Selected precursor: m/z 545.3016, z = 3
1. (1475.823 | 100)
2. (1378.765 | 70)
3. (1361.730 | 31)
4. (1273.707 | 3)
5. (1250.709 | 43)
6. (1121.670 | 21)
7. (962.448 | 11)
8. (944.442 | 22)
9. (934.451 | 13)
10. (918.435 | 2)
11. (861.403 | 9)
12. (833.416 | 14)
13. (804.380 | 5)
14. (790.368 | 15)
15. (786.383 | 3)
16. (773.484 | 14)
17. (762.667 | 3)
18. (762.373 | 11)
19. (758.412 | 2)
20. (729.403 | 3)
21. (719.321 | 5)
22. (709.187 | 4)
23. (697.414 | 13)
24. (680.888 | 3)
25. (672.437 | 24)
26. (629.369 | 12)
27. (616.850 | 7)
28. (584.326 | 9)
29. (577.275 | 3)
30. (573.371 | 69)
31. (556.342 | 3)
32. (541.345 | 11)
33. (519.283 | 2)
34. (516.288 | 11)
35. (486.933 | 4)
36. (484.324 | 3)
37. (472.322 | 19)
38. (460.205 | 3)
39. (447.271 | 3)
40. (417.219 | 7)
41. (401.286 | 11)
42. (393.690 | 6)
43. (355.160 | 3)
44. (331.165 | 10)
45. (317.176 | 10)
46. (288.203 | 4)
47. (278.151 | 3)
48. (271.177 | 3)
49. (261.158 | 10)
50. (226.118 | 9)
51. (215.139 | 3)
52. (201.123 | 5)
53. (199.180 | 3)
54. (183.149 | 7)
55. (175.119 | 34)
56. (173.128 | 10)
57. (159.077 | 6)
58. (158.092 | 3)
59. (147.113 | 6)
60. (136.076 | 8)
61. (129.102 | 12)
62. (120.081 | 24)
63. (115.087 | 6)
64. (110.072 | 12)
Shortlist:
#1 ASPQEIAAATVTALLR plus a sodium ion in place of a proton (+21.982 Da), site not determined | highly likely, 90%
Source protein: Fructose-bisphosphate aldolase (LOC550785, A0A7M7R9E8) | Protein positions: 246-261
Assigned peaks: {"y1-NH3+": 158.092, "b2+": 159.077, "internal TV-CO": 173.128, "y1+": 175.119, "internal TV": 201.123, "internal PQ": 226.118, "y2-NH3+": 271.177, "y2+": 288.203, "y3+": 401.286, "y4+": 472.322, "y11-H2O++": 541.345, "y5-NH3+": 556.342, "y5+": 573.371, "y12-H2O++": 616.850, "y6+": 672.437, "y13-H2O++": 680.888, "b7+": 719.321, "y14-H2O++": 729.403, "a8+": 762.373, "y7+": 773.484, "b8+": 790.368, "b9+": 861.403, "a10+": 934.451, "b10-H2O+": 944.442, "b10+": 962.448, "y12+": 1250.709, "y13-NH3+": 1361.730, "y13+": 1378.765, "y14+": 1475.823}

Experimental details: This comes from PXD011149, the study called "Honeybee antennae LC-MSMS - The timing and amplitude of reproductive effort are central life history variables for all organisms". Species sampled: Apis mellifera. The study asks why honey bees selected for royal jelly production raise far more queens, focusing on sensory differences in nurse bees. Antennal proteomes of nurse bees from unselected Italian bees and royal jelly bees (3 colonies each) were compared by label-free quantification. Digestion: trypsin. The spectra were recorded on Q Exactive.